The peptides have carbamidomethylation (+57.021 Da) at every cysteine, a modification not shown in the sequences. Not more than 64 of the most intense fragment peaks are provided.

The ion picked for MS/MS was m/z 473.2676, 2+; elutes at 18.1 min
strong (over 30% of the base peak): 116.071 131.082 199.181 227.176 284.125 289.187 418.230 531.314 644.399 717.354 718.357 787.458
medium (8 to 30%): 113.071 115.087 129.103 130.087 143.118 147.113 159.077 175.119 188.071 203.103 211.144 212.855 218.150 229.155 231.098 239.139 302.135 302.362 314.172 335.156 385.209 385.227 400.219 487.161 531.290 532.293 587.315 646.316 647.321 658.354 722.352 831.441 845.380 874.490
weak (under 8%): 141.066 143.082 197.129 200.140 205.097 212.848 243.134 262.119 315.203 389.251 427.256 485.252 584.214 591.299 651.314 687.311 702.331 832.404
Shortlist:
1. ASE(+14.02)IIEAAK 90%
Modified residues: methylation on E3
Monoisotopic mass: 944.5179 Da
Mass error: +2.9 ppm
Explained intensity: 43%
Bonds covered: 8 of 8
Neutral mass: 944.521 Da
Stretches of unproven order: none
Peak assignments: 147.113 = y_1; 218.150 = y_2; 289.187 = y_3; 418.230 = y_4; 531.314 = y_5; 644.399 = y_6; 787.458 = y_7; 874.490 = y_8; 159.077 = b_2; 302.135 = b_3; 129.103 = y_1-H2O; 130.087 = y_1-NH3; 200.140 = y_2-H2O; 400.219 = y_4-H2O; 385.227 = y_7-H2O^2; 141.066 = b_2-H2O; 284.125 = b_3-H2O; 131.082 = a_2; 314.172 = int(IEA); 385.209 = int(IEAA); 427.256 = int(IIEA)

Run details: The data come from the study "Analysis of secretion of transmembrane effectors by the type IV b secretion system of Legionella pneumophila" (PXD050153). Taxon: Legionella pneumophila. The proteins underwent trypsin digestion. These are HCD spectra acquired on Q Exactive.